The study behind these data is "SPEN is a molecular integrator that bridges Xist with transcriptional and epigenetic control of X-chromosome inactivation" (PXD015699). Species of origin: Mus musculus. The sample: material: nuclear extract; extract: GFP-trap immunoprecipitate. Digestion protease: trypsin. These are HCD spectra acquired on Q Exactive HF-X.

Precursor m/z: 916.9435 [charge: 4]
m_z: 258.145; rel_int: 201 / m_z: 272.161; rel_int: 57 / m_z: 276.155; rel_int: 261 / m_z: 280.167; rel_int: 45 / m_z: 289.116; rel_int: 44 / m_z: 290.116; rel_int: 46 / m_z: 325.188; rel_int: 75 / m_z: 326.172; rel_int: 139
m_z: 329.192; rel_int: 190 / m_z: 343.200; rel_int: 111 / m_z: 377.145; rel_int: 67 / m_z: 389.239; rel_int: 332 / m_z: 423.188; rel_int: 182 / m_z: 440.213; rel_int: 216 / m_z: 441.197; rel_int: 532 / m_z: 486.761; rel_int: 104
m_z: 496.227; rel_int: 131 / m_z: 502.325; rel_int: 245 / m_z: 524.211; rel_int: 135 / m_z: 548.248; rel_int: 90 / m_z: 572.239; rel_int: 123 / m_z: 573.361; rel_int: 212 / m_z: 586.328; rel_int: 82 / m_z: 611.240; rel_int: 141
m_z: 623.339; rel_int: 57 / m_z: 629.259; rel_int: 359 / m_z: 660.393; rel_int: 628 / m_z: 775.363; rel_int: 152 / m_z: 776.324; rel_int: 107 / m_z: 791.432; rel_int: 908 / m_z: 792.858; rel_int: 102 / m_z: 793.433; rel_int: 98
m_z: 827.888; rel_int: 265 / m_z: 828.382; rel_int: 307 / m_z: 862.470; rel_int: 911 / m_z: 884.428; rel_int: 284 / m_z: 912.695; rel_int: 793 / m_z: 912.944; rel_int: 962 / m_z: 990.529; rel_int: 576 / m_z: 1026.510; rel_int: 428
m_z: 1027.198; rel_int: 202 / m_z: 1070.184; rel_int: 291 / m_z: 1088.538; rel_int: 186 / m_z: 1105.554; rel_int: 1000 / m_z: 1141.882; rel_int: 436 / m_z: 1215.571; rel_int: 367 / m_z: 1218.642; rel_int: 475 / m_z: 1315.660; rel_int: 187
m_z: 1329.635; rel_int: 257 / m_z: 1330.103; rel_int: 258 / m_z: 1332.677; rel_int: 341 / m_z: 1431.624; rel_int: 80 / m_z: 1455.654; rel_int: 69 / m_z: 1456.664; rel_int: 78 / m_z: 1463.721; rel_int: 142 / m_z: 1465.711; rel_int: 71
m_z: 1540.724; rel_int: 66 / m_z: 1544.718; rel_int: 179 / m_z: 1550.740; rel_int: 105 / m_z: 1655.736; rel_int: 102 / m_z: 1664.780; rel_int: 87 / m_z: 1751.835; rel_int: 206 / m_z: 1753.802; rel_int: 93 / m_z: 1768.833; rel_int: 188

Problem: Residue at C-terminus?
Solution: Lysine, i.e. K.

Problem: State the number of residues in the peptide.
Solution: 33 residues in total.

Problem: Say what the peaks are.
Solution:
y2 +EK 276.155
y3 +L 389.239
y4 +L 502.325
y5 +A 573.361
y6 +S 660.393
y7 +M 791.432
y8 +A 862.470
y9 +Q 990.529
y10 +D 1105.554
y11 +L 1218.642
y12 +N 1332.677
y13 +M 1463.721
y14 +S 1550.740
y15 +N 1664.780
y16 +S 1751.835
y31³⁺ 1141.882
b3 +QLT 343.200
y2-H2O 258.145
y9-H2O²⁺ 486.761
y10-NH3 1088.538
y12-NH3 1315.660
b3-H2O 325.188
b3-NH3 326.172
b4-H2O 440.213
b4-NH3 441.197
b5-NH3 572.239
b6-NH3 629.259
b7-NH3 776.324
b13-NH3 1455.654
b14-NH3²⁺ 792.858
b15-NH3 1655.736
b15-H2O²⁺ 827.888
b16-H2O²⁺ 884.428
p-NH3⁴⁺ 912.695
int. SAL 272.161
int. SNS 289.116
int. AMS 290.116
b15-H2O²⁺ iso1 828.382
p-NH3⁴⁺ iso1 912.944
b13-NH3 iso1 1456.664

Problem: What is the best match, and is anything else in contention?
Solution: QLTDMGFPREPAEEALKSNSMNLDQAMSALLEK
Match confidence: 0.99

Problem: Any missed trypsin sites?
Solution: Yes, 2: after R9 and K17.

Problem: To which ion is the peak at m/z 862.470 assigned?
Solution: The ion y8 accounts for m/z 862.470: the last 8 residues (AMSALLEK), charge 1+.

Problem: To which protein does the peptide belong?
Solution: Trinucleotide repeat-containing gene 6C protein (Tnrc6c, Q3UHC0), residues 941 to 973.

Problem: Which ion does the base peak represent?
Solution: You are looking at y10 at m/z 1105.554, which corresponds to the last 10 residues (DQAMSALLEK), charge 1+.